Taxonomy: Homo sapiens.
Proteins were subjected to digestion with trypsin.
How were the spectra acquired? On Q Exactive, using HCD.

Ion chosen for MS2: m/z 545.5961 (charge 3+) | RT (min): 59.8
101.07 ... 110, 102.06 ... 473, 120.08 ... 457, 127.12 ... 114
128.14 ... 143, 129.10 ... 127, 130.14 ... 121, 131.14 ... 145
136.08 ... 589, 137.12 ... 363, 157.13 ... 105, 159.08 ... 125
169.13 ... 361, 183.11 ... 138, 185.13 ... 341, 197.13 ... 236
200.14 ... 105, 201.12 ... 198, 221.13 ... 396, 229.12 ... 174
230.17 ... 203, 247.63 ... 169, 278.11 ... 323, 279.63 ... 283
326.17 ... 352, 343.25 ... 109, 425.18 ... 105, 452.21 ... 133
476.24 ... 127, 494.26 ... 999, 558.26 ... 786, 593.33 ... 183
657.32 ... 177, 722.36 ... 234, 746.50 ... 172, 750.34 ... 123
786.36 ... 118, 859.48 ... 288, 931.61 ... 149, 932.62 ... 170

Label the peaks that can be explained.
y_1 (185.13), y_4 (558.26), y_4 2+ (279.63), y_5 (657.32), y_6 (786.36), b_2 (278.11), b_3 (425.18), b_6 (750.34), y_4-CH4SO (494.26), y_4-CH4SO 2+ (247.63), y_5-CH4SO (593.33), y_6-CH4SO (722.36), int PVE (326.17), imm E (102.06), imm F (120.08), imm Y (136.08)

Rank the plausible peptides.
YNFPVEVEVPM[Oxidation]ER[Label:13C(6)15N(4)] (98%)

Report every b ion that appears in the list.
b2, b3 and b6.

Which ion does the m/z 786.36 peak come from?
The peak at m/z 786.36 is assigned to y_6, which represents the last 6 residues (EVPMER), charge 1+.

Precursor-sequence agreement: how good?
The calculated value is m/z 545.5968, and the resulting error is -1.3 ppm.